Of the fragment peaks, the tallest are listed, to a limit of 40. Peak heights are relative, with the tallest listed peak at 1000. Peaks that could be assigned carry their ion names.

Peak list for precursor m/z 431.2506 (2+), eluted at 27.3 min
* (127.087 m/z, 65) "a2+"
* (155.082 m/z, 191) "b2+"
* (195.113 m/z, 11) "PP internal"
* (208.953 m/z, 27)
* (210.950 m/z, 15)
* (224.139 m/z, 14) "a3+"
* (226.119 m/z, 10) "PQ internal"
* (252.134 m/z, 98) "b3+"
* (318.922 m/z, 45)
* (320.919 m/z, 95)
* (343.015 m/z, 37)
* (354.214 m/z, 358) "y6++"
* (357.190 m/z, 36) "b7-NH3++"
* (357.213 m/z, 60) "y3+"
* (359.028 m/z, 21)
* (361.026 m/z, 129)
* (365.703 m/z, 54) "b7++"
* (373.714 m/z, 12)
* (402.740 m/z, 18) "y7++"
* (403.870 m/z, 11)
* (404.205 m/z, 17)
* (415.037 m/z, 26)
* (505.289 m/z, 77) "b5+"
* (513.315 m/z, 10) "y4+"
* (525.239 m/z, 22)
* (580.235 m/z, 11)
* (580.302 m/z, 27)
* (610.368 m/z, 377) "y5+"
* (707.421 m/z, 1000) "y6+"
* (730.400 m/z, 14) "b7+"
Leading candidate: GPPPRPQL
ID confidence: confident
Error: -0.2 ppm | Explained intensity: 83% | Backbone bonds with an ion: 6 of 7 | Source protein: Alpha-1B-glycoprotein (A1BG, P04217) | Protein positions: 398-405 | Taxon: Homo sapiens

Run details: The sample under study is from Homo sapiens. The sample: material: CD34-enriched hematopoietic progenitor cells from mobilized blood; clinical group: benign (no hematological malignancy); extract: HLA class I peptides (W6/32 immunoaffinity); method: nano-LC-MS/MS, Orbitrap Fusion Lumos, CID, positive. Was there a digestion step? No, the peptides were measured without protease treatment. Fragmentation was done with CID.